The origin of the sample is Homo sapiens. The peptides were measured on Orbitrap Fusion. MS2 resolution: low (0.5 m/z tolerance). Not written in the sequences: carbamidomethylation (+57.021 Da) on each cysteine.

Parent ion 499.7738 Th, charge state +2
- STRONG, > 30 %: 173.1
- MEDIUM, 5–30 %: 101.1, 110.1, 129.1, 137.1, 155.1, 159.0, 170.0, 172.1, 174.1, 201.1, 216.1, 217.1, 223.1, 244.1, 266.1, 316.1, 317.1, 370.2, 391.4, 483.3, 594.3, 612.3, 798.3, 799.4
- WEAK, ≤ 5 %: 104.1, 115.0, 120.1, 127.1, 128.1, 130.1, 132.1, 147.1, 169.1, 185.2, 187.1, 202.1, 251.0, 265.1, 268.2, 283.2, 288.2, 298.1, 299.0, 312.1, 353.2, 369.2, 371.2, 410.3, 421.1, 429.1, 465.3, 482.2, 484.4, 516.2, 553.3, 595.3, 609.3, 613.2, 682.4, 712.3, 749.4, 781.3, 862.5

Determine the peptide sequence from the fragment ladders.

The neutral mass of the precursor (m/z 499.7738, 2+) is 997.533 Da.

y series, reading in from the C-terminus, initial value water plus a proton (19.018):
y ion 155.1: +136.1 = a gap, not read here
y ion 283.2: +128.1 = K/Q
y ion 370.2: +87.0 = S
y ion 483.3: +113.1 = L/I
y ion 612.3: +129.0 = E
y ion 798.3: +186.0 = W
Gap from the last y ion to MH+: 200.2 = a gap that could be A + E, or L/I + S, or T + V

The b series is read from the N-terminus and starts from a proton (1.007):
b2 201.1: +200.1 = a gap that could be A + E, or L/I + S, or T + V
b4 516.2: +315.1 = a gap that could be E + W

What the steps support is {200.1}WELS(K/Q){136.1}; they leave the rest open. Each L may be isoleucine.

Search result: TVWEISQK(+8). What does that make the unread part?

200.1 = TV (calculated 200.116)
136.1 = K(+8) (calculated 136.109)
The whole peptide comes to 997.532 Da, against 997.533 measured.

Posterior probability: 99%
What each peak is: 173.1 [a2], 798.3 [y6], 159.0 [imm W], 370.2 [y3], 137.1 [y1-H2O], 483.3 [y4], 155.1 [y1], 799.4 [y6 isotope], 201.1 [b2], 612.3 [y5], 594.3 [y5-H2O], 266.1 [y2-NH3], 369.2 [b3-H2O], 613.2 [y5 isotope], 283.2 [y2], 516.2 [b4], 265.1 [y2-H2O], 353.2 [y3-NH3], 371.2 [y3 isotope], 484.4 [y4 isotope], 465.3 [y4-H2O], 781.3 [y6-NH3]